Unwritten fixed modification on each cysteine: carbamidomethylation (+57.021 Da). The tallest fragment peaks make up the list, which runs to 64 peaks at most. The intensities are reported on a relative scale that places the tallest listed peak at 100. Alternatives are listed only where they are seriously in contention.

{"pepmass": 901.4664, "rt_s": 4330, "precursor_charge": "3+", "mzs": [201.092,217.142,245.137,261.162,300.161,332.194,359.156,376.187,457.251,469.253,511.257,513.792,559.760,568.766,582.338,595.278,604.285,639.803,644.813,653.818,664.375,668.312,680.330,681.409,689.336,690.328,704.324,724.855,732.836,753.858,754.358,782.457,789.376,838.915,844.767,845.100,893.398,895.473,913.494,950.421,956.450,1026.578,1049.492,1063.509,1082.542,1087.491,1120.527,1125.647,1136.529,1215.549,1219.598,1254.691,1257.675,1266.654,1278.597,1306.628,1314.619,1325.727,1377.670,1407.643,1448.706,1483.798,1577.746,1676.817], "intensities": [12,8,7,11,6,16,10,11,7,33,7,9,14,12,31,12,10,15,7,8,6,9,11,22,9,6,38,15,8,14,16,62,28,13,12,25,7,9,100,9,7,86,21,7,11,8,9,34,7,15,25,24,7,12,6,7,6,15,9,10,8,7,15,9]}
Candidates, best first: {"GIPTGIHEEEGVSAAEVIMTVLHAGGK": "99%"}
Intensity explained: 71% | Bond coverage: 16 of 26 | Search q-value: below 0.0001 | From protein: DNA gyrase subunit B (gyrB, A0A6L9JNQ7) | Protein positions: 77-103 | Taxon: Photorhabdus laumondii | Residues whose order the peaks leave open: G1-I2, P3-I6, H7-E10, A24-K27
Fragment matches: 332.194 y4, 469.253 y5 +H, 582.338 y6 +L, 681.409 y7 +V, 782.457 y8 +T, 913.494 y9 +M, 457.251 y9++, 1026.578 y10 +I, 513.792 y10++, 1125.647 y11 +V, 1254.691 y12 +E, 1325.727 y13 +A, 1483.798 y15 +SA, 1082.542 y21++, 1266.654 y25++, 844.767 y25+++, 1063.509 b10, 1120.527 b11 +G, 1219.598 b12 +V, 1306.628 b13 +S, 653.818 b13++, 1377.670 b14 +A, 689.336 b14++, 1448.706 b15 +A, 724.855 b15++, 1577.746 b16 +E, 789.376 b16++, 1676.817 b17 +V, 838.915 b17++, 664.375 y7-NH3, 644.813 b13-H2O++, 680.330 b14-H2O++, 201.092 internal AE, 217.142 internal IM-CO, 245.137 internal IM, 300.161 internal AEV, 359.156 internal SAAE, 845.100 y25+++ iso1
Looks chimeric with: IFDLVQMTTGIDMYR, 2+, precursor 901.95. Ions: 261.162 b2, 376.187 b3, 754.358 y6, 956.450 y8, 1087.491 y9, 1215.549 y10, 1314.619 y11

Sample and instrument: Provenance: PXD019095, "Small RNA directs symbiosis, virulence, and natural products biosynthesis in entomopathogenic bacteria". Derived from Photorhabdus laumondii. The proteins underwent trypsin digestion. Instrument of acquisition: Q Exactive.